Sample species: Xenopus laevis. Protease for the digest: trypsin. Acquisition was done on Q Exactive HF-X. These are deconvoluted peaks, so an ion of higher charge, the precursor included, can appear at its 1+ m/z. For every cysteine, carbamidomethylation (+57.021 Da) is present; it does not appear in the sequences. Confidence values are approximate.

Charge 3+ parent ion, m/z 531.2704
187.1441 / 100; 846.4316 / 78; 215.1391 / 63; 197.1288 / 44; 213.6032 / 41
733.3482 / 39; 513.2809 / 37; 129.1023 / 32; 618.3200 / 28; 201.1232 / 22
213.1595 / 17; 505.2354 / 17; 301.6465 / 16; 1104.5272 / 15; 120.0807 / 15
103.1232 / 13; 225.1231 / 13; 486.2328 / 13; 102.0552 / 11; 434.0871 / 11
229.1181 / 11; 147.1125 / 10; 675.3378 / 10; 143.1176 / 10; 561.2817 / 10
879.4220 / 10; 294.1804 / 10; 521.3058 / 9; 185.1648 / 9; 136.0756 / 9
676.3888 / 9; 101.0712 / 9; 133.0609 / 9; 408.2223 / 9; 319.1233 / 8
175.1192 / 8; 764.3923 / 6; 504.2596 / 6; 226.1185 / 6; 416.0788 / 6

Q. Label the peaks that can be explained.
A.
147.1125 → y1
294.1804 → y2
408.2223 → y3
521.3058 → y4
764.3923 → y6
879.4220 → y7
504.2596 → y8(2+)
561.2817 → y9(2+)
675.3378 → y11(2+)
129.1023 → y1-18
1104.5272 → y9-17
225.1231 → b2-18
102.0552 → a1
215.1391 → a2
120.0807 → immonium F

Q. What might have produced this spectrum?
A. ELDLNKDNELNFK, 0.99